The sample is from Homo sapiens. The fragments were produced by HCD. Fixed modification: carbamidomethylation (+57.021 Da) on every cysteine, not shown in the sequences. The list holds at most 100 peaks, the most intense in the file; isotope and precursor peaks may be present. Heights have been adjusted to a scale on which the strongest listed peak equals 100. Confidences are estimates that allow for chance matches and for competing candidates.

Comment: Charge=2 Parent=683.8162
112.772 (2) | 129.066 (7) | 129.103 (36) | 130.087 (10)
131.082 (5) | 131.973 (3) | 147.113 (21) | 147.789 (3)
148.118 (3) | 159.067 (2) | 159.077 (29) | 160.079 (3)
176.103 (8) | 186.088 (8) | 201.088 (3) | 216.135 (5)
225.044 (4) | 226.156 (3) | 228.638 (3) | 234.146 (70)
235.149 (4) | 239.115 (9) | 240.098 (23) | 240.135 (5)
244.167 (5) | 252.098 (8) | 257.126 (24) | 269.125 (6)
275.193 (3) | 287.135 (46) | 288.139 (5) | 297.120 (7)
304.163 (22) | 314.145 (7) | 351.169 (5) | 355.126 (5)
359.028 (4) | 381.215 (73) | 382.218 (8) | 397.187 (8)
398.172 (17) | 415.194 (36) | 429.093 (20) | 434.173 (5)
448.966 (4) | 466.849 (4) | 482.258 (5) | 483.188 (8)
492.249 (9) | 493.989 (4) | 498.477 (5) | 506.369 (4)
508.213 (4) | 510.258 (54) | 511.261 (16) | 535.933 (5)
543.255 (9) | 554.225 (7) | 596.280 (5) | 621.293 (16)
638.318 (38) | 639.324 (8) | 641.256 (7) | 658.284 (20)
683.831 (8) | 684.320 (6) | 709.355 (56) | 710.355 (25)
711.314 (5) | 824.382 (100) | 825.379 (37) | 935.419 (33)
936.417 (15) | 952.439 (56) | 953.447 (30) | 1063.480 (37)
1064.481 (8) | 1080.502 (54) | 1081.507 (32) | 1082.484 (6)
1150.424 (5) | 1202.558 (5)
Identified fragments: 129.103 [y1-H2O]; 130.087 [y1-NH3]; 131.082 [a2]; 147.113 [y1]; 148.118 [y1 M+1]; 159.077 [b2]; 160.079 [b2 M+1]; 186.088 [int(GQ)]; 216.135 [y2-H2O]; 234.146 [y2]; 235.149 [y2 M+1]; 257.126 [int(QQ)]; 269.125 [b3-H2O]; 287.135 [b3]; 288.139 [b3 M+1]; 314.145 [int(GQQ)]; 381.215 [y3]; 382.218 [y3 M+1]; 397.187 [b4-H2O]; 398.172 [b4-NH3]; 415.194 [b4]; 492.249 [y4-H2O]; 510.258 [y4]; 511.261 [y4 M+1]; 543.255 [b5]; 621.293 [y5-NH3]; 638.318 [y5]; 639.324 [y5 M+1]; 641.256 [b6-NH3]; 658.284 [b6]; 709.355 [y6]; 710.355 [y6 M+1]; 711.314 [b7-H2O]; 824.382 [y7]; 825.379 [y7 M+1]; 935.419 [y8-NH3]; 936.417 [y8-NH3 M+1]; 952.439 [y8]; 953.447 [y8 M+1]; 1063.480 [y9-NH3]; 1064.481 [y9-NH3 M+1]; 1080.502 [y9]; 1081.507 [y9 M+1]
Likeliest peptide: TGQQQDAQEFSK
Posterior probability: 99%
Also possible: n/a
Modifications: none | Elemental formula: C56H87N17O23 | Error: +1.3 ppm | Matched intensity: 82% | Bond coverage: 10 of 11 | Observed mass: 1365.618 Da